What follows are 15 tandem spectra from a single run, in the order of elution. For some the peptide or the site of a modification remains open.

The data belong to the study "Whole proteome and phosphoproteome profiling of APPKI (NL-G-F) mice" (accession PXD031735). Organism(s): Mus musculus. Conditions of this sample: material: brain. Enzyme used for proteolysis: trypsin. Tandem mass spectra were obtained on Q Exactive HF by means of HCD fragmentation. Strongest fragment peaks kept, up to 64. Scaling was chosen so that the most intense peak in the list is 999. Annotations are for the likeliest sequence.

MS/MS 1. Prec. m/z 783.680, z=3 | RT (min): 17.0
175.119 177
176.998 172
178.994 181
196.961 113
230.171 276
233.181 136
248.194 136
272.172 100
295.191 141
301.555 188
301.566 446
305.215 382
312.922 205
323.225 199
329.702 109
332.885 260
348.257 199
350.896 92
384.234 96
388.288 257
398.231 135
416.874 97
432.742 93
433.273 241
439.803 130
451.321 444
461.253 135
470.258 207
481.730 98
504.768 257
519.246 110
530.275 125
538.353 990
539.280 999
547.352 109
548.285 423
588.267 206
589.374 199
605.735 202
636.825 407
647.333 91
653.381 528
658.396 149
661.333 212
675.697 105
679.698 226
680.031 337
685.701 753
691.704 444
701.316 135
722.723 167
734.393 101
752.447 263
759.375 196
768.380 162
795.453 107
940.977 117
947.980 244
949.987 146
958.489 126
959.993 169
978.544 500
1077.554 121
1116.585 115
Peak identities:
* 451.321 = y1+
* 538.353 = y2+
* 653.381 = y3+
* 752.447 = y4+
* 978.544 = y6+
* 433.273 = b1+
* 589.374 = b2+
* 295.191 = b2++
* 519.246 = b6++
* 658.396 = b3-H3PO4+
* 329.702 = b3-H3PO4++
* 795.453 = b4-H3PO4+
* 398.231 = b4-H3PO4++
* 481.730 = b5-H2O++
* 470.258 = b6-H3PO4++
* 305.215 = cleaved tag
Likeliest peptide: [+304.2071]-QRS[+79.9663]HSGS[+79.9663]S[+79.9663]PEVDSK[+304.2071]
Estimated confidence: 55%
Other possibilities: [+304.2071]-QRS[+79.9663]HS[+79.9663]GSS[+79.9663]PEVDSK[+304.2071] (35%); [+304.2071]-QRS[+79.9663]HS[+79.9663]GS[+79.9663]SPEVDSK[+304.2071] (5%)
Measured neutral mass: 2348.018 Da

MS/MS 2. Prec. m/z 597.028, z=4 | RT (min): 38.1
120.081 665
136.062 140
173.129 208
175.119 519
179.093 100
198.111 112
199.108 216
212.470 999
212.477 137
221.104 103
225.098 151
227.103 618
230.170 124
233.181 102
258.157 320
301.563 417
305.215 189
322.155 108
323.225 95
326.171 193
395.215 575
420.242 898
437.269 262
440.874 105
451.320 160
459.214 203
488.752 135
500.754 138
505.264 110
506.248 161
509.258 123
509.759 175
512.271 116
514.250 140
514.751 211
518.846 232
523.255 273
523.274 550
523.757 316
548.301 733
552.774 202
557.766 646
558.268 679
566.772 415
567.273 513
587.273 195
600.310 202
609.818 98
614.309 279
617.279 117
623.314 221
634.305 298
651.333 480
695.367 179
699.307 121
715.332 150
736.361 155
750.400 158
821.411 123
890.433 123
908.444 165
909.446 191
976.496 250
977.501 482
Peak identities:
* 175.119 = y1+
* 322.155 = y2+
* 459.214 = y3+
* 587.273 = y4+
* 715.332 = y5+
* 420.242 = b1+
* 548.301 = b2+
* 695.367 = b3+
* 258.157 = y2-CH4SO+
* 395.215 = y3-CH4SO+
* 523.274 = y4-CH4SO+
* 651.333 = y5-CH4SO+
* 750.400 = y6-CH4SO+
* 976.496 = y8-CH4SO+
* 821.411 = b5-H3PO4+
* 908.444 = b6-H3PO4+
* 523.255 = b7-H3PO4++
* 566.772 = b8-H3PO4++
* 623.314 = b9-H3PO4++
* 736.361 = b11-H3PO4++
* 326.171 = internal PEV
* 120.081 = imm(F)
* 305.215 = cleaved tag
* 523.757 = b7-H3PO4++ isotope
* 567.273 = b8-H3PO4++ isotope
* 909.446 = b6-H3PO4+ isotope
* 977.501 = y8-CH4SO+ isotope
Likeliest peptide: [+304.2071]-DQFGS[+79.9663]SHSLPEVQQHM[+15.9949]R at M+2
Estimated confidence: 50%
Other possibilities: [+304.2071]-DQFGSS[+79.9663]HSLPEVQQHM[+15.9949]R at M+2 (35%); [+304.2071]-DQFGSSHS[+79.9663]LPEVQQHM[+15.9949]R at M+2 (10%)
Measured neutral mass: 2384.083 Da (M+2 peak)

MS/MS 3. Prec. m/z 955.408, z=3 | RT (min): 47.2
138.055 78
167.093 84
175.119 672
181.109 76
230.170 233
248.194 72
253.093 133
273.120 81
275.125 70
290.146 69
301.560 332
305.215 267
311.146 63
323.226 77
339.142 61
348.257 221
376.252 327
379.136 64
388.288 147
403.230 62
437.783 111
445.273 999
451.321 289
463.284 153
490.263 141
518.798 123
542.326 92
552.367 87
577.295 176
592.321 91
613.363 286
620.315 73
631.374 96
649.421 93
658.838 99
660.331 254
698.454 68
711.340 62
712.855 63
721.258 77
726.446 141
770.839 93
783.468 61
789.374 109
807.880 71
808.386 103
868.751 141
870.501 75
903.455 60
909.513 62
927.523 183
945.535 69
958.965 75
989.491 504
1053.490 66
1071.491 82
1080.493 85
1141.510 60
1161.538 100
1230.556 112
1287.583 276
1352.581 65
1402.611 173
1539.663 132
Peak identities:
* 175.119 = y1+
* 290.146 = y2+
* 403.230 = y3+
* 490.263 = y4+
* 577.295 = y5+
* 1053.490 = y9+
* 376.252 = b1+
* 711.340 = b4+
* 273.120 = y2-NH3+
* 660.331 = y6-CH4SO+
* 789.374 = y7-CH4SO+
* 989.491 = y9-CH4SO+
* 1161.538 = y11-CH4SO+
* 445.273 = b2-H3PO4+
* 542.326 = b3-H3PO4+
* 613.363 = b4-H3PO4+
* 726.446 = b5-H3PO4+
* 783.468 = b6-H3PO4+
* 870.501 = b7-H3PO4+
* 927.523 = b8-H3PO4+
* 658.838 = b11-H3PO4++
* 348.257 = a1+
* 253.093 = internal HD
* 275.125 = internal HH
* 339.142 = internal GSGH
* 305.215 = cleaved tag
Likeliest peptide: [+304.2071]-AS[+79.9663]PALGSGHHDGS[+79.9663]GDSLEM[+15.9949]SSLDR at M+1
Estimated confidence: 98%
Other possibilities: none found
Mods: a TMTpro tag on the N-terminus, phosphorylation on S2, phosphorylation on S13 and oxidation on M19 | Formula: C103[13C]7H178N32[15N]2O49P2S | Measured neutral mass: 2863.202 Da (M+1 peak) | Order taken from the database: S2-A4, L5-D15, S16-M19

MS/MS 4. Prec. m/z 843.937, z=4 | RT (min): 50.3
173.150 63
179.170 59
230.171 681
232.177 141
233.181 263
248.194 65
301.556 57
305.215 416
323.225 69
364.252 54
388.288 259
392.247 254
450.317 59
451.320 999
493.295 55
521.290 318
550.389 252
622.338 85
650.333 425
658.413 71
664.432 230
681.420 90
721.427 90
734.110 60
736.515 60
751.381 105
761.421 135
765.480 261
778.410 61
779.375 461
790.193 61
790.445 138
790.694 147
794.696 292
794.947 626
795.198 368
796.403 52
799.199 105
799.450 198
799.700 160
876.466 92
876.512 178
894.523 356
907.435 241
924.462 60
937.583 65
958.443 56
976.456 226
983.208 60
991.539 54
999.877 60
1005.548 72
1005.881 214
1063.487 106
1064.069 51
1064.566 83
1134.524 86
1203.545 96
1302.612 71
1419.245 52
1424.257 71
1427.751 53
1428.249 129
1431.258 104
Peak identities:
* 451.320 = y1+
* 550.389 = y2+
* 664.432 = y3+
* 765.480 = y4+
* 894.523 = y5+
* 721.427 = y7++
* 937.583 = y8++
* 658.413 = y9+++
* 392.247 = b1+
* 521.290 = b2+
* 650.333 = b3+
* 779.375 = b4+
* 907.435 = b5+
* 876.512 = y5-H2O+
* 991.539 = y6-H2O+
* 976.456 = b6-H3PO4+
* 1063.487 = b7-H3PO4+
* 1134.524 = b8-H3PO4+
* 364.252 = a1+
* 493.295 = a2+
* 622.338 = a3+
* 751.381 = a4+
* 305.215 = cleaved tag
Likeliest peptide: [+304.2071]-SEEEQS[+79.9663]SAS[+79.9663]VK[+304.2071]K[+304.2071]DETNVK[+304.2071] at M+1
Estimated confidence: 60%
Other possibilities: [+304.2071]-SEEEQSS[+79.9663]AS[+79.9663]VK[+304.2071]K[+304.2071]DETNVK[+304.2071] at M+1 (35%)
Measured neutral mass: 3371.719 Da (M+1 peak)

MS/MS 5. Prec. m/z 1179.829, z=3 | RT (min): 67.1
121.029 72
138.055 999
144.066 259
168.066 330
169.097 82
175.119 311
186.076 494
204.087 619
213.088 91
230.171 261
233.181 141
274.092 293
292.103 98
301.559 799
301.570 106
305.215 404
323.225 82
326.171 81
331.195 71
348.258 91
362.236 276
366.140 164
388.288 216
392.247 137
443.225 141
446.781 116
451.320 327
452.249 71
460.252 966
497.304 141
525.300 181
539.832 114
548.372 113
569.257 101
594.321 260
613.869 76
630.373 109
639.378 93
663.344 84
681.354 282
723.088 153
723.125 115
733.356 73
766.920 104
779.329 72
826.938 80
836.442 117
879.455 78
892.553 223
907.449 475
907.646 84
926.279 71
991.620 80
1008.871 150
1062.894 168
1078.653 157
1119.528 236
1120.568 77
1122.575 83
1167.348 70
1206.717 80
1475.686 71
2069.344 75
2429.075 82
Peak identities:
* 175.119 = y1+
* 460.252 = y4+
* 892.553 = y5+
* 446.781 = y5++
* 991.620 = y6+
* 1078.653 = y7+
* 539.832 = y7++
* 1206.717 = y8+
* 639.378 = y9++
* 362.236 = b1+
* 525.300 = b2+
* 779.329 = b4+
* 443.225 = y4-NH3+
* 630.373 = y9-H2O++
* 766.920 = y12-H3PO4++
* 594.321 = b3-H2O+
* 681.354 = b4-H3PO4+
* 907.449 = b6-H3PO4+
* 1119.528 = b8-H3PO4+
* 1475.686 = b11-H3PO4+
* 497.304 = a2+
* 326.171 = internal PDI
* 569.257 = internal PDIQD
* 305.215 = cleaved tag
Likeliest peptide: [+304.2071]-GYSS[+79.9663]PEPDIQDS[+79.9663]S[+79.9663]GS[+79.9663]EAQSVK[+304.2071]PSTR
Estimated confidence: 50%
Other possibilities: [+304.2071]-GYS[+79.9663]SPEPDIQDS[+79.9663]S[+79.9663]GS[+79.9663]EAQSVK[+304.2071]PSTR (45%)
Measured neutral mass: 3536.465 Da

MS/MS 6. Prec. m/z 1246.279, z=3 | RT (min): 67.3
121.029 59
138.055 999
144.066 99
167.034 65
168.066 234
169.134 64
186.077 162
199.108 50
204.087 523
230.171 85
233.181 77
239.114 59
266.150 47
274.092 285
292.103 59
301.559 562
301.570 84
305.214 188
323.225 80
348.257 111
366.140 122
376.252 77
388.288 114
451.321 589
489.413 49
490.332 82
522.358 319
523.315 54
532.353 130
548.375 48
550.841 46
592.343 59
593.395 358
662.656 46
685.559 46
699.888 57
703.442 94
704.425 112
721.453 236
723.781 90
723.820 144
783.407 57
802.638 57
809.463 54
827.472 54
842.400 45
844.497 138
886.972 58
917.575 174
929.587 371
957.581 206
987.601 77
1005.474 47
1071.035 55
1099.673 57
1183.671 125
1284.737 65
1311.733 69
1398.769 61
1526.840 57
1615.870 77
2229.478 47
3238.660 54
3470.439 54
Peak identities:
* 451.321 = y1+
* 522.358 = y2+
* 593.395 = y3+
* 721.453 = y4+
* 917.575 = y6+
* 376.252 = b1+
* 532.353 = b2+
* 844.497 = b5+
* 957.581 = b6+
* 1183.671 = b8+
* 592.343 = b8++
* 1311.733 = b9+
* 1398.769 = b10+
* 699.888 = b10++
* 703.442 = y4-H2O+
* 704.425 = y4-NH3+
* 1099.673 = y8-H3PO4+
* 827.472 = b5-NH3+
* 1071.035 = b18-NH3++
* 348.257 = a1+
* 929.587 = a6+
* 305.214 = cleaved tag
Likeliest peptide: [+304.2071]-ARPSQLPEQSSSAQQNGSVS[+79.9663]DIS[+79.9663]PVQAAK[+304.2071] at M+1
Estimated confidence: 40%
Other possibilities: [+304.2071]-ARPSQLPEQSSSAQQNGS[+79.9663]VSDIS[+79.9663]PVQAAK[+304.2071] at M+1 (20%); [+304.2071]-ARPSQLPEQSSS[+79.9663]AQQNGSVSDIS[+79.9663]PVQAAK[+304.2071] at M+1 (15%); [+304.2071]-ARPSQLPEQSS[+79.9663]SAQQNGSVSDIS[+79.9663]PVQAAK[+304.2071] at M+1 (10%)
Measured neutral mass: 3735.815 Da (M+1 peak)

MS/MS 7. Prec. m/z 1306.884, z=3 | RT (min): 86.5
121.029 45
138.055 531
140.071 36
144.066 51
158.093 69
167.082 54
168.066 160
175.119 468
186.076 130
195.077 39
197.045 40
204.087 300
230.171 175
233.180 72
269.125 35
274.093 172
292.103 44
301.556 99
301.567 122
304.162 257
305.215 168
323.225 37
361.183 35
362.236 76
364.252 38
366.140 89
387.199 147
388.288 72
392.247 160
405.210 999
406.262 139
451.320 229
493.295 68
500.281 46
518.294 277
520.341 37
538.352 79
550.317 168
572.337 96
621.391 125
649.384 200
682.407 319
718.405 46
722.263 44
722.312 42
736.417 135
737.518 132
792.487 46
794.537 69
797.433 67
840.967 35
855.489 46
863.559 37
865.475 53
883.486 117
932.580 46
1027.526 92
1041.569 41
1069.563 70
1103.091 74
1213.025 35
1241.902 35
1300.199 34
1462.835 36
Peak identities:
* 451.320 = y1+
* 538.352 = y2+
* 682.407 = y4+
* 797.433 = y5+
* 1027.526 = y7+
* 392.247 = b1+
* 493.295 = b2+
* 550.317 = b3+
* 649.384 = b4+
* 736.417 = b5+
* 883.486 = b6+
* 1069.563 = b7+
* 520.341 = y2-H2O+
* 718.405 = b5-H2O+
* 865.475 = b6-H2O+
* 364.252 = a1+
* 621.391 = a4+
* 855.489 = a6+
* 1041.569 = a7+
* 305.215 = cleaved tag
Likeliest peptide: [+304.2071]-STGVSFWT[+79.9663]QDS[+79.9663]DEN[+0.9840]EQERQSDTEDGSSK[+304.2071]
Estimated confidence: 35%
Other possibilities: [+304.2071]-STGVSFWT[+79.9663]QDS[+79.9663]DENEQERQ[+0.9840]SDTEDGSSK[+304.2071] (10%); [+304.2071]-STGVSFWT[+79.9663]QDS[+79.9663]DENEQ[+0.9840]ERQSDTEDGSSK[+304.2071] (10%); [+304.2071]-STGVSFWT[+79.9663]Q[+0.9840]DS[+79.9663]DENEQERQSDTEDGSSK[+304.2071] (10%)
Measured neutral mass: 3917.630 Da

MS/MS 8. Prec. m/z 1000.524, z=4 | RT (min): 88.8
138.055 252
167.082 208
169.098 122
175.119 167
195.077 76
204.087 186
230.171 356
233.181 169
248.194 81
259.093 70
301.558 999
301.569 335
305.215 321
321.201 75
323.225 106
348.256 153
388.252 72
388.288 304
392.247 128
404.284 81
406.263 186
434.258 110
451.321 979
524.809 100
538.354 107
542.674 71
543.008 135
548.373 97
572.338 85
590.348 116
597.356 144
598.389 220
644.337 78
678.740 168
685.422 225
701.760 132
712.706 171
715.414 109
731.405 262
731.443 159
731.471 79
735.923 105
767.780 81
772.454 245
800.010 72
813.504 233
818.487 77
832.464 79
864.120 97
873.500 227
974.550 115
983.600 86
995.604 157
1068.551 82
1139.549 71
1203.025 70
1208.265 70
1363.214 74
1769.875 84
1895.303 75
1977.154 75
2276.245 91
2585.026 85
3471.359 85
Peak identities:
* 451.321 = y1+
* 598.389 = y2+
* 685.422 = y3+
* 772.454 = y4+
* 873.500 = y5+
* 974.550 = y6+
* 434.258 = b1+
* 995.604 = b3+
* 597.356 = b5++
* 813.504 = b6++
* 542.674 = b6+++
* 406.263 = a1+
* 305.215 = cleaved tag
* 543.008 = b6+++ isotope
Likeliest peptide: [+304.2071]-EK[+304.2071]EPTK[+304.2071]PLES[+79.9663]PTS[+79.9663]PVSNETTSSFK[+304.2071] at M+2
Estimated confidence: 50%
Other possibilities: [+304.2071]-EK[+304.2071]EPTK[+304.2071]PLESPTS[+79.9663]PVS[+79.9663]NETTSSFK[+304.2071] at M+2 (10%); [+304.2071]-EK[+304.2071]EPTK[+304.2071]PLES[+79.9663]PTSPVS[+79.9663]NETTSSFK[+304.2071] at M+2 (10%); [+304.2071]-EK[+304.2071]EPTK[+304.2071]PLES[+79.9663]PT[+79.9663]SPVSNETTSSFK[+304.2071] at M+2 (10%)
Measured neutral mass: 3998.067 Da (M+2 peak)

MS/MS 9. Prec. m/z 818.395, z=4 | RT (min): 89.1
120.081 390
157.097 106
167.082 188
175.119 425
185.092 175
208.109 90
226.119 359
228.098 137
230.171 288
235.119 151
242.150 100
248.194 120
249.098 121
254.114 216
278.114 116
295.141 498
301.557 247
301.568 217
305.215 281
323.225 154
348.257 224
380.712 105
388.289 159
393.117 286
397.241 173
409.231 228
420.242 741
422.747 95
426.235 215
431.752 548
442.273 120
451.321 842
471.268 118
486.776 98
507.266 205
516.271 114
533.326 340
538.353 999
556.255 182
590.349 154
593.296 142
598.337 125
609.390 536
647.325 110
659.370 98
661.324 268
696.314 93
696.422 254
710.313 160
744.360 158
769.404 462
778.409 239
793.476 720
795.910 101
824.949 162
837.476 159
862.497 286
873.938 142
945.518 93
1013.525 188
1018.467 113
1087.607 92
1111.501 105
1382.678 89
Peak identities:
* 451.321 = y1+
* 538.353 = y2+
* 609.390 = y3+
* 696.422 = y4+
* 793.476 = y5+
* 397.241 = y5++
* 593.296 = y8++
* 647.325 = y20++++
* 442.273 = b1+
* 710.313 = b8++
* 862.497 = y6-H3PO4+
* 431.752 = y6-H3PO4++
* 1087.607 = y8-H3PO4+
* 1111.501 = b6-H3PO4+
* 556.255 = b6-H3PO4++
* 661.324 = b8-H3PO4++
* 873.938 = b12-H3PO4++
* 393.117 = internal PQS[+79.9663]
* 426.235 = internal PSIQ
* 305.215 = cleaved tag
Likeliest peptide: [+304.2071]-HY[+79.9663]RSNS[+79.9663]PLPSIQLQPQS[+79.9663]PSASK[+304.2071]
Estimated confidence: 45%
Other possibilities: [+304.2071]-HYRS[+79.9663]NS[+79.9663]PLPSIQLQPQS[+79.9663]PSASK[+304.2071] (35%)
Measured neutral mass: 3269.551 Da

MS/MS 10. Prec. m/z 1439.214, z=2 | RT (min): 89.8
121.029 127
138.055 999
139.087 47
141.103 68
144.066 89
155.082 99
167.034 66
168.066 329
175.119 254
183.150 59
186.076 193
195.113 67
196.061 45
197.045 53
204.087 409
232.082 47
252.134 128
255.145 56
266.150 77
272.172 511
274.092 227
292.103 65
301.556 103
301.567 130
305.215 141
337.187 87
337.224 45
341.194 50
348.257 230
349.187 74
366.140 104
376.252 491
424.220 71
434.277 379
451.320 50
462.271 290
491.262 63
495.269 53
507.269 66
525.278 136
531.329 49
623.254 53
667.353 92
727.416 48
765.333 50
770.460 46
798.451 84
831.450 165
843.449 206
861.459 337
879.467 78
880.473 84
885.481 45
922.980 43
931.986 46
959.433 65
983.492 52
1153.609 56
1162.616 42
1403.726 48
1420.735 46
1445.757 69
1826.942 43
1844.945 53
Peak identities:
* 175.119 = y1+
* 272.172 = y2+
* 623.254 = y5+
* 765.333 = y7+
* 959.433 = y9+
* 376.252 = b1+
* 255.145 = y2-NH3+
* 341.194 = y3-H3PO4+
* 525.278 = y5-H3PO4+
* 667.353 = y7-H3PO4+
* 861.459 = y9-H3PO4+
* 348.257 = a1+
* 252.134 = internal PPG
* 266.150 = internal PPA
* 337.187 = internal PPAA
* 349.187 = internal PPGP
* 424.220 = internal PPAAS
* 462.271 = internal PPGPL
* 491.262 = internal PGPPAA
* 305.215 = cleaved tag
Likeliest peptide: [+304.2071]-APPGPLPPAAS[+79.9663]PGPPAASPPAAPSS[+79.9663]PR at M+1
Estimated confidence: 45%
Other possibilities: [+304.2071]-APPGPLPPAASPGPPAAS[+79.9663]PPAAPSS[+79.9663]PR at M+1 (45%)
Measured neutral mass: 2876.413 Da (M+1 peak)

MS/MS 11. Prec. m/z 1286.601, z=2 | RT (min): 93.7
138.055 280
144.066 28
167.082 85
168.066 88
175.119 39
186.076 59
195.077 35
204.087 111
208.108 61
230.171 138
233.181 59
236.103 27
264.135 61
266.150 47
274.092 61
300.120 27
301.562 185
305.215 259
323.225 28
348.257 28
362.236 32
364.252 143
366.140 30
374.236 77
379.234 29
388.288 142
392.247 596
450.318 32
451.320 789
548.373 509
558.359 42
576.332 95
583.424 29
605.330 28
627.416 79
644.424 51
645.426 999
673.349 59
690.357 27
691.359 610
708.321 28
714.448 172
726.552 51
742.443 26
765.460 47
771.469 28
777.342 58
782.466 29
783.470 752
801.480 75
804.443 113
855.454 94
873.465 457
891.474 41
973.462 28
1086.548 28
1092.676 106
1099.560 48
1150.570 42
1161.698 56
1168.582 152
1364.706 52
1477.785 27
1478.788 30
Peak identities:
* 451.320 = y1+
* 548.373 = y2+
* 645.426 = y3+
* 392.247 = b1+
* 576.332 = b3+
* 691.359 = b4+
* 804.443 = b5+
* 627.416 = y3-H2O+
* 714.448 = y4-H3PO4+
* 801.480 = y5-H3PO4+
* 673.349 = b4-H2O+
* 873.465 = b6-H3PO4+
* 1099.560 = b8-H3PO4+
* 364.252 = a1+
* 300.120 = internal PSD
* 305.215 = cleaved tag
Likeliest peptide: [+304.2071]-SPSDLS[+79.9663]PES[+79.9663]PVLSS[+79.9663]PPK[+304.2071]
Estimated confidence: 95%
Other possibilities: none found
Mods: a TMTpro tag on the N-terminus, phosphorylation on S6, phosphorylation on S9, phosphorylation on S14 and a TMTpro tag on K17 | Formula: C91[13C]14H175N20[15N]4O43P3 | Measured neutral mass: 2571.187 Da | Order taken from the database: P2-S3, S6-S14

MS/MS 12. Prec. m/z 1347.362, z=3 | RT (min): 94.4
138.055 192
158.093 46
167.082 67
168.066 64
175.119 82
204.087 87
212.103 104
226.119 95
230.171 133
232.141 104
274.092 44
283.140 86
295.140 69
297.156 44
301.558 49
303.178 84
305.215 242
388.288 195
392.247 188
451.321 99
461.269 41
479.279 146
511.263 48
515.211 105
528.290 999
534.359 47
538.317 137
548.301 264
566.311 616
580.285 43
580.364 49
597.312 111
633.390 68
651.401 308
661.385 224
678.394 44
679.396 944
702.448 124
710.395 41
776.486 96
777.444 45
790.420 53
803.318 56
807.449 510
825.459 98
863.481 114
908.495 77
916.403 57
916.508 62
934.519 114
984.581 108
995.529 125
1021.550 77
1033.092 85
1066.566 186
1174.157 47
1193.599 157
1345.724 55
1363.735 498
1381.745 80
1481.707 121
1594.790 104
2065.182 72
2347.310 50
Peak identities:
* 175.119 = y1+
* 232.141 = y2+
* 303.178 = y3+
* 528.290 = y5+
* 392.247 = b1+
* 479.279 = b2+
* 566.311 = b3+
* 679.396 = b4+
* 863.481 = b6+
* 934.519 = b7+
* 1021.550 = b8+
* 1193.599 = b10+
* 1481.707 = b13+
* 1594.790 = b14+
* 158.093 = y1-NH3+
* 511.263 = y5-NH3+
* 597.312 = y6-H3PO4+
* 710.395 = y7-H3PO4+
* 807.449 = y8-H3PO4+
* 908.495 = y9-H3PO4+
* 995.529 = y10-H3PO4+
* 1066.566 = y11-H3PO4+
* 1363.735 = y14-H3PO4+
* 2065.182 = y18-H3PO4+
* 1033.092 = y18-H3PO4++
* 2347.310 = y21-H3PO4+
* 1174.157 = y21-H3PO4++
* 461.269 = b2-H2O+
* 548.301 = b3-H2O+
* 661.385 = b4-H2O+
* 916.508 = b7-H2O+
* 538.317 = a3+
* 651.401 = a4+
* 212.103 = internal PN
* 226.119 = internal PQ
* 283.140 = internal PNA
* 297.156 = internal PQA
* 515.211 = internal PSASGD
* 534.359 = internal TK[+304.2071]
* 702.448 = internal PATK[+304.2071]
* 305.215 = cleaved tag
Likeliest peptide: [+304.2071]-SSSLPSASGDSSNLPNAPATK[+304.2071]PSIASTPLS[+79.9663]PQAGR at M+1
Estimated confidence: 95%
Other possibilities: none found
Mods: a TMTpro tag on the N-terminus, a TMTpro tag on K21 and phosphorylation on S30 | Formula: C156[13C]14H283N44[15N]4O62P | Measured neutral mass: 4039.064 Da (M+1 peak) | Order taken from the database: P5-S6, G9-D10, S11-N13, P15-S30, P31-Q32

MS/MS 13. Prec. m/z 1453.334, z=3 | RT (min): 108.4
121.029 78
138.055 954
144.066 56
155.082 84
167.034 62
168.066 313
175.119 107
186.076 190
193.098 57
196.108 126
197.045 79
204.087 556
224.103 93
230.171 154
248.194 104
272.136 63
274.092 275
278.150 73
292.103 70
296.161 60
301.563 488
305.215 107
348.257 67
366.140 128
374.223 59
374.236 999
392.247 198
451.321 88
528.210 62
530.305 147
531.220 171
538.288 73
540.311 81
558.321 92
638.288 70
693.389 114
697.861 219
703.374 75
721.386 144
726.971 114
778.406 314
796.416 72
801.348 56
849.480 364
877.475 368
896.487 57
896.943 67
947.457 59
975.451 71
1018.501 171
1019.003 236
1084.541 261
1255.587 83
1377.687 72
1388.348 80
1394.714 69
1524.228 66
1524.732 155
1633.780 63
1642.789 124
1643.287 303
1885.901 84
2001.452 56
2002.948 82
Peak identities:
* 175.119 = y1+
* 530.305 = y4+
* 1084.541 = y10+
* 1394.714 = y13+
* 697.861 = y13++
* 1018.501 = y20++
* 975.451 = b6+
* 272.136 = y2-NH3+
* 1377.687 = y13-NH3+
* 558.321 = b3-H3PO4+
* 638.288 = b3-H2O+
* 721.386 = b4-H3PO4+
* 801.348 = b4-H2O+
* 778.406 = b5-H3PO4+
* 877.475 = b6-H3PO4+
* 947.457 = a6+
* 278.150 = internal PPT-H2O
* 296.161 = internal PPT
* 538.288 = internal PPTLE
* 305.215 = cleaved tag
* 1019.003 = y20++ isotope
Likeliest peptide: [+304.2071]-S[+79.9663]PSYGVPS[+79.9663]APPTLEGSAEEPFPGGGEGPRPGPSSEQLNR at M+2
Estimated confidence: 20%
Other possibilities: [+304.2071]-S[+79.9663]PSYGVPSAPPTLEGS[+79.9663]AEEPFPGGGEGPRPGPSSEQLNR at M+2 (15%); [+304.2071]-S[+79.9663]PSYGVPSAPPT[+79.9663]LEGSAEEPFPGGGEGPRPGPSSEQLNR at M+2 (10%)
Measured neutral mass: 4356.980 Da (M+2 peak)

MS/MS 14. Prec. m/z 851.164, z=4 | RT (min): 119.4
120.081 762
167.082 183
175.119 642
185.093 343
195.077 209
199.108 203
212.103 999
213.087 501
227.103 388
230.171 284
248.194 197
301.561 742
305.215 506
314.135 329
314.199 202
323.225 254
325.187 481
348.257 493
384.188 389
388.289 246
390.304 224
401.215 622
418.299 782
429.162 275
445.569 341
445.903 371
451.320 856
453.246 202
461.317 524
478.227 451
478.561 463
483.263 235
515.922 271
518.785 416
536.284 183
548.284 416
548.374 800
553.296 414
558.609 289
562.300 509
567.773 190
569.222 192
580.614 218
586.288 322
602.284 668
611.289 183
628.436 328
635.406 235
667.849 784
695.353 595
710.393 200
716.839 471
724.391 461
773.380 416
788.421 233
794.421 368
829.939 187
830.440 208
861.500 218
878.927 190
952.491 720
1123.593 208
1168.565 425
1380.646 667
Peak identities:
* 175.119 = y1+
* 401.215 = y3+
* 548.284 = y4+
* 695.353 = y5+
* 794.421 = y6+
* 952.491 = y8+
* 1168.565 = y10+
* 1380.646 = y12+
* 461.317 = b1+
* 567.773 = b7++
* 611.289 = b8++
* 716.839 = b10++
* 478.227 = b10+++
* 773.380 = b11++
* 515.922 = b11+++
* 558.609 = b12+++
* 384.188 = y3-NH3+
* 314.199 = b3-H3PO4++
* 518.785 = b7-H3PO4++
* 1123.593 = b8-H3PO4+
* 562.300 = b8-H3PO4++
* 602.284 = b8-H2O++
* 667.849 = b10-H3PO4++
* 724.391 = b11-H3PO4++
* 788.421 = b12-H3PO4++
* 878.927 = b13-H2O++
* 167.082 = internal SP-H2O
* 185.093 = internal SP
* 199.108 = internal PE-CO
* 212.103 = internal PN
* 213.087 = internal PD
* 227.103 = internal PE
* 314.135 = internal PDT
* 325.187 = internal PNL
* 429.162 = internal PDTD
* 453.246 = internal PNLQ
* 120.081 = imm(F)
* 305.215 = cleaved tag
* 478.561 = b10+++ isotope
Likeliest peptide: [+304.2071]-RPS[+79.9663]GSQHSPNLQTFVPDTDGTVFFPER at M+1
Estimated confidence: 75%
Other possibilities: [+304.2071]-RPSGS[+79.9663]QHSPNLQTFVPDTDGTVFFPER at M+1 (25%)
Measured neutral mass: 3400.627 Da (M+1 peak)

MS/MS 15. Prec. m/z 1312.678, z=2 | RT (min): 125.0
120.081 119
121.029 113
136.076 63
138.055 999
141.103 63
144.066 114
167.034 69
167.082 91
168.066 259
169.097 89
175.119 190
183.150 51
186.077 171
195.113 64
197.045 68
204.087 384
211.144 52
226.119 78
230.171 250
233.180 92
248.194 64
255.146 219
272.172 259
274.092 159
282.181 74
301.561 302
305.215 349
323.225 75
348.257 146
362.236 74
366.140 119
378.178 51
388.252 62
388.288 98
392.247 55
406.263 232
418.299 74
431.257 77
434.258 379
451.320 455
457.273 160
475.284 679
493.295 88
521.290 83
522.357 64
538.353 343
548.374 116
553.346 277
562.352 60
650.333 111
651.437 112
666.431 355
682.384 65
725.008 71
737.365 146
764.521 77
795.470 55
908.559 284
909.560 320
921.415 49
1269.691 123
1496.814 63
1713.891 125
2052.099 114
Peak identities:
* 175.119 = y1+
* 272.172 = y2+
* 553.346 = y5+
* 666.431 = y6+
* 795.470 = y7+
* 908.559 = y8+
* 406.263 = b1+
* 493.295 = b2+
* 255.146 = y2-NH3+
* 682.384 = y13-H2O++
* 475.284 = b2-H2O+
* 562.352 = a3+
* 282.181 = internal LPA
* 305.215 = cleaved tag
* 909.560 = y8+ isotope
Likeliest peptide: [+304.2071]-TSPQLS[+79.9663]ENLGTSDLELPAIPR at M+2
Estimated confidence: 45%
Other possibilities: [+304.2071]-TS[+79.9663]PQLSENLGTSDLELPAIPR at M+2 (30%); [+304.2071]-TSPQLSENLGT[+79.9663]SDLELPAIPR at M+2 (5%)
Measured neutral mass: 2623.341 Da (M+2 peak)